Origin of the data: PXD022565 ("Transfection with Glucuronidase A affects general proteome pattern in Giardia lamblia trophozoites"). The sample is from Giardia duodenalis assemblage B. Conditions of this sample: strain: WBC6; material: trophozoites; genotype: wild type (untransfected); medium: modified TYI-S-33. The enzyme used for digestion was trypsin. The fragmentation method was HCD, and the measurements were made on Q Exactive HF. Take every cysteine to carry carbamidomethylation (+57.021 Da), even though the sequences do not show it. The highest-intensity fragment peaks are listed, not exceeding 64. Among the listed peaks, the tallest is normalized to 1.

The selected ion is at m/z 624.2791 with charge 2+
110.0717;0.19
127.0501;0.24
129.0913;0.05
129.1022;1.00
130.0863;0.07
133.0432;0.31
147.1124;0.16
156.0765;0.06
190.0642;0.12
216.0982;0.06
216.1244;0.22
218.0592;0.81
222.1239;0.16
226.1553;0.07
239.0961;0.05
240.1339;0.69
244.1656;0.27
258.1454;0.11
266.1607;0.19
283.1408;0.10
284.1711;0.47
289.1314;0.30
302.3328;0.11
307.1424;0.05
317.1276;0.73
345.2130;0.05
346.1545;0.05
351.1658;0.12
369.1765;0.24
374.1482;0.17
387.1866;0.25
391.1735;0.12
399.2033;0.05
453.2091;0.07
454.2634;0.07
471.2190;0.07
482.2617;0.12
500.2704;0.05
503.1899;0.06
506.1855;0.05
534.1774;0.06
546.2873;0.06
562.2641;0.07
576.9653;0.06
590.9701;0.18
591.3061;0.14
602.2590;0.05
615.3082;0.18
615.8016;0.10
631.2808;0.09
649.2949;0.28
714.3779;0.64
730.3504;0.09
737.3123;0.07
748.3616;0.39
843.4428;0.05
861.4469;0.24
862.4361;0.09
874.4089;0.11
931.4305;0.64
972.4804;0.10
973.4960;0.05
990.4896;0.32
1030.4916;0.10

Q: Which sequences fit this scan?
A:
1) CGVGCPANSTPK	very strong, 99%

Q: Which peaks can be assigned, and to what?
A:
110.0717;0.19 ?
127.0501;0.24 ?
129.0913;0.05 ?
129.1022;1.00 y_1-18
130.0863;0.07 y_1-17
133.0432;0.31 a_1
147.1124;0.16 y_1
156.0765;0.06 ?
190.0642;0.12 a_2
216.0982;0.06 ?
216.1244;0.22 ?
218.0592;0.81 b_2
222.1239;0.16 ?
226.1553;0.07 y_2-18
239.0961;0.05 ?
240.1339;0.69 ?
244.1656;0.27 y_2
258.1454;0.11 ?
266.1607;0.19 ?
283.1408;0.10 internal-PAN
284.1711;0.47 ?
289.1314;0.30 a_3
302.3328;0.11 ?
307.1424;0.05 ?
317.1276;0.73 b_3
345.2130;0.05 y_3
346.1545;0.05 a_4
351.1658;0.12 ?
369.1765;0.24 ?
374.1482;0.17 b_4
387.1866;0.25 ?
391.1735;0.12 ?
399.2033;0.05 ?
453.2091;0.07 ?
454.2634;0.07 ?
471.2190;0.07 internal-PANST
482.2617;0.12 ?
500.2704;0.05 ?
503.1899;0.06 ?
506.1855;0.05 a_5
534.1774;0.06 b_5
546.2873;0.06 y_5
562.2641;0.07 ?
576.9653;0.06 ?
590.9701;0.18 ?
591.3061;0.14 ?
602.2590;0.05 ?
615.3082;0.18 ?
615.8016;0.10 ?
631.2808;0.09 ?
649.2949;0.28 ?
714.3779;0.64 y_7
730.3504;0.09 ?
737.3123;0.07 ?
748.3616;0.39 ?
843.4428;0.05 ?
861.4469;0.24 ?
862.4361;0.09 ?
874.4089;0.11 y_8
931.4305;0.64 y_9
972.4804;0.10 ?
973.4960;0.05 ?
990.4896;0.32 ?
1030.4916;0.10 y_10
Probably co-isolated: EKEIVSYDHK [z=2] - 258.1454 b_2 | 284.1711 y_2 | 387.1866 b_3 | 500.2704 b_4 | 562.2641 y_4 | 649.2949 y_5 | 748.3616 y_6 | 861.4469 y_7 | 990.4896 y_8